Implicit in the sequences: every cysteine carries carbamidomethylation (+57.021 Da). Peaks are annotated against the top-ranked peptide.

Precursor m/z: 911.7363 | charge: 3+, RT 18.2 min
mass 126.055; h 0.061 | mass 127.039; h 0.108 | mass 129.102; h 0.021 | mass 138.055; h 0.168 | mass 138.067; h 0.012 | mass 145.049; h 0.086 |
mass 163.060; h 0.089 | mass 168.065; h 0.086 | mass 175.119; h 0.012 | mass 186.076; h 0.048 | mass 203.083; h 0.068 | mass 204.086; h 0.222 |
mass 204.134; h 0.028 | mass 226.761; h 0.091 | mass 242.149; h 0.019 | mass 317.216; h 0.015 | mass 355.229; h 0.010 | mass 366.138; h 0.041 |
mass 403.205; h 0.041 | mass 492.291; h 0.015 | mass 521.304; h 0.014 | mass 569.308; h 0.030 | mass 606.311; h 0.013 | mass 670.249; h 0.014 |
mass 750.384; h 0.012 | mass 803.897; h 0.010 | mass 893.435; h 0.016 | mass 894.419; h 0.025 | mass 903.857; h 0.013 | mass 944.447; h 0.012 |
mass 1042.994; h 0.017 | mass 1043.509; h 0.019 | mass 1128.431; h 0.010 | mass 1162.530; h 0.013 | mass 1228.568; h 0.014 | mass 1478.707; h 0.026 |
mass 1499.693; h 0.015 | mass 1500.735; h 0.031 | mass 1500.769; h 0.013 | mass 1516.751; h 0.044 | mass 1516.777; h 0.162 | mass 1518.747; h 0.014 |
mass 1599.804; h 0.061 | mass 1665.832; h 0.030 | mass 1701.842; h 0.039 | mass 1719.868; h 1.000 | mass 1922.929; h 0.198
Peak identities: y1-H2O 129.10 | HexNAc fragment 138.06 | HexNAc-2H2O 168.07 | HexNAc-H2O 186.08 | HexNAc 204.09 | y2 204.13 | b2 242.15 | y3 317.22 | b3 355.23 | HexHexNAc 366.14 | b4 492.29 | y8-H2O 893.44 | y8-NH3 894.42 | Y3++ 1042.99 | y10 1162.53 | Y0 1516.78 | Y1 1719.87 | Y2 1922.93
Shortlist: {"IQLHN[+1216.4229]YSSQEIGK": "probable, 90%"}
PTMs: an N-glycan of composition HexNAc2Hex5 on N5 | Molecular formula: C112H181N21O57 | Cleavages seen: 5 of 12 | From protein: Snake venom 5'-nucleotidase (A0A1L8D667) | Protein positions: 316-328 | Order not fixed by the main ion series: I1-Q2, N5-E10, G12-K13

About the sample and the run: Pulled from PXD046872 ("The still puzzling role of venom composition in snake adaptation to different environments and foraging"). Enzyme used for proteolysis: trypsin. Measurements were performed with Orbitrap Exploris 480 as the instrument.